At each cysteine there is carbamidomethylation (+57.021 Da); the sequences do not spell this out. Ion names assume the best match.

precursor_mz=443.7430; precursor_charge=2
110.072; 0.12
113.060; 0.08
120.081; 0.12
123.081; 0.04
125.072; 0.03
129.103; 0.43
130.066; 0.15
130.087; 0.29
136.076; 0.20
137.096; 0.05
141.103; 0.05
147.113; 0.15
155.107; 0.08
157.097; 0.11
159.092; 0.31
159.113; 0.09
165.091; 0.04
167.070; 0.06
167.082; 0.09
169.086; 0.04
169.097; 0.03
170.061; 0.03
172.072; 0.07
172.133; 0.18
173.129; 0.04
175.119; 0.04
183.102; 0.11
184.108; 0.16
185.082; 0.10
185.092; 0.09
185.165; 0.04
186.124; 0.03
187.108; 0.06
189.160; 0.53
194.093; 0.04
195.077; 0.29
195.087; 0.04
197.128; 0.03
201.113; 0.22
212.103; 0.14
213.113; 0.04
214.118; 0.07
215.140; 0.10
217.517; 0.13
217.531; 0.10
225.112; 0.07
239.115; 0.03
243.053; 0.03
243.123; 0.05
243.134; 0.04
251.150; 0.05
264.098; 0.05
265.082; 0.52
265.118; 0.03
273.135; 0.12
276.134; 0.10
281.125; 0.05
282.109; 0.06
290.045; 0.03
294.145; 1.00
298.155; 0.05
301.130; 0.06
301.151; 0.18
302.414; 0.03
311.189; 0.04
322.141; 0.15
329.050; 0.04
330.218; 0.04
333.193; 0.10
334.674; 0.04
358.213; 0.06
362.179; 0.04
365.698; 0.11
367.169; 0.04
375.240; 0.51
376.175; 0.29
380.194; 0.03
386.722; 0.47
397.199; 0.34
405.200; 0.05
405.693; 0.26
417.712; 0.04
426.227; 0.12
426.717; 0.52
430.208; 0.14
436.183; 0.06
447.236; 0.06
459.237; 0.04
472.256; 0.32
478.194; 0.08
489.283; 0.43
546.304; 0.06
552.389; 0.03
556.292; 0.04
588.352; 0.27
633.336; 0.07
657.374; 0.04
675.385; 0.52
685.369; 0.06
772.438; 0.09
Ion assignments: 175.119: y1+ +R | 375.240: y3+ +SI | 675.385: y6+ +DGK | 772.438: y7+ +P | 386.722: y7++ | 212.103: b2+ +NP | 358.213: y3-NH3+ | 657.374: y6-H2O+ | 194.093: b2-H2O+ | 195.077: b2-NH3+ | 184.108: a2+
Best candidate: NPDGKSIR (prob. 90%)
Modified residues: none
Theoretical neutral mass: 885.4668 Da
Intensity explained: 18%
Cleavages seen: 4 of 7
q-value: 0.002
Taxon: Homo sapiens
Measured neutral mass: 885.471 Da
Peptide ends: one end was not made by the enzyme
Order not fixed by the main ion series: D3-K5, S6-I7

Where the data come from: Organism(s): Homo sapiens. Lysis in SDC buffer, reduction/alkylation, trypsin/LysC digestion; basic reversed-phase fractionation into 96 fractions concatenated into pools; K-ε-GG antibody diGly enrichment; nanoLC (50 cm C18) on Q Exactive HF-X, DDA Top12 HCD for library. The sample: strain: U2OS; material: cells; treatment: MG132 (proteasome inhibitor); dose: 10 µM; time: 4 h; medium: DMEM with 10% fetal bovine serum; extract: diGly (K-ε-GG) antibody enrichment; fraction: pool P2. The peptides come from proteins digested with trypsin. These are HCD spectra.